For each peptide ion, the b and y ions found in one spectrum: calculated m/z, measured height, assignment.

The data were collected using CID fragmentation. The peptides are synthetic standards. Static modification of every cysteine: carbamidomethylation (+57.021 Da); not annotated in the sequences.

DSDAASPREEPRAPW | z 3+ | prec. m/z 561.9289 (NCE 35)
203.07 6% = b2
205.10 2% = y1
302.15 4% = y2
318.09 9% = b3
389.13 12% = b4
442.72 2% = y7 2+
460.17 11% = b5
465.20 2% = b9 2+
520.77 5% = y8 2+
529.29 14% = y4
547.20 21% = b6
569.29 21% = y9 2+
612.81 82% = y10 2+
626.34 8% = y5
644.25 1% = b7
648.33 95% = y11 2+
656.30 5% = b12 2+
683.85 30% = y12 2+
691.82 1% = b13 2+
740.34 6% = b14 2+
741.36 100% = y13 2+

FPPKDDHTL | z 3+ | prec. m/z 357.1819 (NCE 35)
132.10 9% = y1
233.15 7% = y2
235.64 4% = b4 2+
243.12 4% = y4 2+
245.13 22% = b2
293.16 4% = b5 2+
300.63 20% = y5 2+
342.18 20% = b3
350.67 42% = b6 2+
413.21 100% = y7 2+
419.20 5% = b7 2+
461.74 87% = y8 2+
469.72 27% = b8 2+
470.28 20% = b4
485.24 5% = y4
600.26 5% = y5

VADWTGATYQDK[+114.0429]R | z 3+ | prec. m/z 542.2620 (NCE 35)
171.11 4% = b2
209.13 2% = y2 2+
286.14 3% = b3
412.21 2% = y5 2+
417.26 5% = y2
462.73 2% = y6 2+
472.22 2% = b4
498.25 2% = y7 2+
526.76 7% = y8 2+
532.28 3% = y3
573.27 1% = b5
577.28 8% = y9 2+
660.34 4% = y4
670.32 14% = y10 2+
701.33 1% = b7
727.84 100% = y11 2+
763.36 17% = y12 2+
823.41 1% = y5

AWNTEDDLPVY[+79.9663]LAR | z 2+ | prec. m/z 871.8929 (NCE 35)
359.24 6% = y3
372.17 4% = b3
473.21 4% = b4
513.75 3% = y8 2+
602.26 16% = b5
635.79 2% = y10 2+
686.31 2% = y11 2+
701.34 5% = y5
717.28 7% = b6
743.33 17% = y12 2+
798.39 100% = y6
832.31 25% = b7
836.37 8% = y13 2+
911.48 24% = y7
945.39 24% = b8
1026.50 13% = y8
1042.45 2% = b9
1141.53 39% = y9
1270.57 7% = y10
1371.62 10% = y11
1384.55 6% = b11
1485.66 4% = y12
1497.63 4% = b12
1568.67 6% = b13

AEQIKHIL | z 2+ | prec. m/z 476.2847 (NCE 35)
201.09 19% = b2
245.19 19% = y2
329.15 21% = b3
354.20 18% = b6 2+
376.24 35% = y6 2+
382.24 16% = y3
410.74 100% = b7 2+
440.77 12% = y7 2+
442.23 12% = b4
510.34 19% = y4
570.32 4% = b5
623.42 23% = y5
707.38 21% = b6
751.48 16% = y6
820.47 7% = b7

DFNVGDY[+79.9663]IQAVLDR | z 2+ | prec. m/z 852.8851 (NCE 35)
263.10 2% = b2
290.15 6% = y2
377.15 13% = b3
403.23 45% = y3
476.21 16% = b4
502.30 19% = y4
533.24 2% = b5
573.34 23% = y5
615.28 1% = y10 2+
648.26 2% = b6
664.82 7% = y11 2+
701.39 19% = y6
721.84 30% = y12 2+
795.37 4% = y13 2+
814.48 12% = y7
891.29 5% = b7
1004.38 9% = b8
1057.51 9% = y8
1132.43 10% = b9
1172.53 11% = y9
1203.47 13% = b10
1229.56 100% = y10
1302.54 38% = b11
1328.62 14% = y11
1415.62 7% = b12
1530.65 2% = b13

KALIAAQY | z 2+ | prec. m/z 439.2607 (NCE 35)
182.08 50% = y1
200.14 6% = b2
284.69 4% = b6 2+
310.14 17% = y2
313.22 9% = b3
348.72 15% = b7 2+
381.18 15% = y3
426.31 48% = b4
452.21 22% = y4
497.34 25% = b5
565.30 12% = y5
568.38 30% = b6
678.38 5% = y6
696.44 100% = b7
749.42 1% = y7